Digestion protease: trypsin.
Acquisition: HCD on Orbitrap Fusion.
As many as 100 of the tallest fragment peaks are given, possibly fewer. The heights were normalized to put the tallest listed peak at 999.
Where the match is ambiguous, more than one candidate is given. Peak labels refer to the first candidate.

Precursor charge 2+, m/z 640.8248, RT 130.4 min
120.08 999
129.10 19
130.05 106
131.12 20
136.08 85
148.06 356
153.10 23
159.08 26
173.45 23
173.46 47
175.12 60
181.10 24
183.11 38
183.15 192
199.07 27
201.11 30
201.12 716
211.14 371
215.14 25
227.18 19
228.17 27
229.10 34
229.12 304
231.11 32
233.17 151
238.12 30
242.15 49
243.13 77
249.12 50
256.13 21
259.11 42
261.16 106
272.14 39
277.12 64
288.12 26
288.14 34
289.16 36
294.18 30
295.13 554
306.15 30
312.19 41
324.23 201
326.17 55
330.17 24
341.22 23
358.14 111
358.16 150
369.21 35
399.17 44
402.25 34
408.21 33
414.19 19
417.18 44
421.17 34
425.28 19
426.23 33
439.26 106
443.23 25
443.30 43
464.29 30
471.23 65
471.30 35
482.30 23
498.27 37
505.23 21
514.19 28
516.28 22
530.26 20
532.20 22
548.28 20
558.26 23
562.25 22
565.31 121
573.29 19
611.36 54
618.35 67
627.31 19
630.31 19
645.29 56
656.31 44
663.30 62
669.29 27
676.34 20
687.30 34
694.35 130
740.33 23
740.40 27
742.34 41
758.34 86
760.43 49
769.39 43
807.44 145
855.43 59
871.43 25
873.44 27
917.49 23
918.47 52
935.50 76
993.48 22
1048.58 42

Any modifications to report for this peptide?
No, none to report.

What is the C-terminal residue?
Glutamate [E].

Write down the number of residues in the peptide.
11 residues long.

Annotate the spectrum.
148.06  y1 +E
295.13  y2 +F
408.21  y3 +L
618.35  y5 +PL
229.12  b2 +DL
358.16  b3 +E
505.23  b4 +F
562.25  b5 +G
663.30  b6 +T
873.44  b8 +PL
130.05  y1-H2O
277.12  y2-H2O
645.29  b6-H2O
742.34  b7-H2O
855.43  b8-H2O
201.12  a2
330.17  a3
159.08  internal GT
183.15  internal PL-CO
211.14  internal PL
215.14  internal LE-CO
227.18  internal LL
233.17  internal LF-CO
238.12  internal GTP-H2O
243.13  internal LE
256.13  internal GTP
261.16  internal LF
288.14  internal FGT-H2O
294.18  internal TPL-H2O
306.15  internal FGT
312.19  internal TPL
324.23  internal PLL
369.21  internal GTPL
425.28  internal TPLL
471.30  internal PLLF
120.08  F immonium

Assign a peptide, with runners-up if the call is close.
DLEFGTPLLFE
Match probability: 99%

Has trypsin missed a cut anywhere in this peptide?
No.

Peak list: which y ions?
y1, y2, y3 and y5.

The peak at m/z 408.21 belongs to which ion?
The signal at m/z 408.21 is annotated y3: the last 3 residues (LFE), charge 1+.